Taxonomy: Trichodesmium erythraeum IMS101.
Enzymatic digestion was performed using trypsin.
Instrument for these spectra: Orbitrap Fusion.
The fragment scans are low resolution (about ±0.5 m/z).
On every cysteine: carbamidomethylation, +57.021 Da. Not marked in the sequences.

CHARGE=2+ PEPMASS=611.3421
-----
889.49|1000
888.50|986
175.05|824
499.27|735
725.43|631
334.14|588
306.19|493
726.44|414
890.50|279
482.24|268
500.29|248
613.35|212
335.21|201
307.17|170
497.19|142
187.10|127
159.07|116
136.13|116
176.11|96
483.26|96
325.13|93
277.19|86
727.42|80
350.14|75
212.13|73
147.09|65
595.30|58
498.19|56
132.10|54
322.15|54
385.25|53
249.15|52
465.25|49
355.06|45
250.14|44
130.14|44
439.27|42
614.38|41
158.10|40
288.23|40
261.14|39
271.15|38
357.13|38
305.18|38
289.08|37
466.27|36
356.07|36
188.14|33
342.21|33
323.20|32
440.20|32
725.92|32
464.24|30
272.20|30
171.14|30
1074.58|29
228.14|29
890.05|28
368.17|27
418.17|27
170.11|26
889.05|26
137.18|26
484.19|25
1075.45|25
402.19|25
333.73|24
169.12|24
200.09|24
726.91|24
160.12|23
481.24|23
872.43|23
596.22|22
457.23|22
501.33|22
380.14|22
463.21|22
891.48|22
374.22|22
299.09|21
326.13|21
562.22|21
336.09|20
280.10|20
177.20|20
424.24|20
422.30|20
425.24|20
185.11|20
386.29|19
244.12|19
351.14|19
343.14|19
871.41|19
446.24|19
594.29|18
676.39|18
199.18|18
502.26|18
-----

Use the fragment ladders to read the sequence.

The precursor ion (m/z 611.3421, charge 2+) has a neutral mass of 1220.670 Da.

y ladder (C-terminus first), start = water + proton (19.018):
y1 175.05: +156.03 = R
y2 288.23: +113.18 = L/I
y3 402.19: +113.96 = N
y4 499.27: +97.08 = P
y6 725.43: +226.16 = a gap (could be E + P, or L/I + L/I, in either order)
y7 888.50: +163.07 = Y
y8 1074.58: +186.08 = W
Whole peptide (MH+) minus the last y ion: 147.10 = F

Start at 1.007 (a proton) and follow the b series from the N-terminus:
b2 334.14: +333.13 = a gap (could be F + W, or M(+15.99) + W, in either order)
b3 497.19: +163.05 = Y

Combined: FWY[226.16]PNLR. These steps give only the mass of each gap. Any L could be I.

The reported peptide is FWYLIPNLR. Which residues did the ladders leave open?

226.16: LI, 226.168 by calculation
Whole peptide: calculated 1220.671 Da, measured 1220.670.

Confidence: high
Matched peaks: 136.13 (imm(Y)), 158.10 (y1-NH3), 159.07 (imm(W)), 175.05 (y1), 271.15 (y2-NH3), 288.23 (y2), 306.19 (a2), 334.14 (b2), 385.25 (y3-NH3), 386.29 (y3-NH3 13C), 402.19 (y3), 482.24 (y4-NH3), 483.26 (y4-NH3 13C), 497.19 (b3), 498.19 (b3 13C), 499.27 (y4), 500.29 (y4 13C), 595.30 (y5-NH3), 596.22 (y5-NH3 13C), 725.43 (y6), 888.50 (y7), 1074.58 (y8), 1075.45 (y8 13C)